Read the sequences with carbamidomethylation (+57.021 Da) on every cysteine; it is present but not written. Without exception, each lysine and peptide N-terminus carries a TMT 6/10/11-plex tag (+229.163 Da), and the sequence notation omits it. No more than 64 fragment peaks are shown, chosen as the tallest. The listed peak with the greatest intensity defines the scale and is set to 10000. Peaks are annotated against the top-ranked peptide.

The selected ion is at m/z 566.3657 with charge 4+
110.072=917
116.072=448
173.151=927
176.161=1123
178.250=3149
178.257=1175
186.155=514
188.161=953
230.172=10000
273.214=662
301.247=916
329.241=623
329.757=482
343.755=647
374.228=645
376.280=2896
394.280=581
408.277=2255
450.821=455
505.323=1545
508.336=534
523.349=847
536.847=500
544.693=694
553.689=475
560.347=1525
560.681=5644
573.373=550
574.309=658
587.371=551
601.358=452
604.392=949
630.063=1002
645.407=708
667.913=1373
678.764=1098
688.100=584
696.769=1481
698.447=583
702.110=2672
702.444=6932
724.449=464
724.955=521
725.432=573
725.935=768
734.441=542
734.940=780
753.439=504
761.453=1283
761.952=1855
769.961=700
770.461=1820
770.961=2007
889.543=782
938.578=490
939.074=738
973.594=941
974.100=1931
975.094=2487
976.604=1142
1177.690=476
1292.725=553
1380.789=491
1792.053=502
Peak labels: 376.280: y_1 +K, 505.323: y_2 +E, 604.392: y_3 +V, 667.913: y_8^2, 724.449: y_9^2 +I, 645.407: y_11^3 +KE, 329.241: b_1 +V, 343.755: b_2^2 +K, 408.277: b_3^2 +E, 508.336: b_5^2 +IS, 536.847: b_6^2 +G, 587.371: b_7^2 +T, 553.689: b_9^3 +QK, 301.247: a_1, 230.172: whole tag, 724.955: y_9^2 iso1
Peptide: VKEISGTQKVEK, firm
Mods: only the fixed ones
Error: +9.1 ppm
Share of listed intensity explained: 30%
Cleavages seen: 10 of 11
Protein match: Thioredoxin-disulfide reductase (Dhaf_2475, B8FU89)
Position in protein: 196-207
Order not shown by the fragments: Q8-K9

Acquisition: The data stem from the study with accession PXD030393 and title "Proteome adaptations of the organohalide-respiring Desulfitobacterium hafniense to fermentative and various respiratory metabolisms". The sample under study is from Desulfitobacterium hafniense DCB-2. Recorded for this sample: strain: DCB-2; material: cells; extract: OFF-Gel peptide fraction; fraction: 11. The digest was prepared with trypsin. The fragmentation method was HCD, and the measurements were made on Orbitrap Fusion Lumos.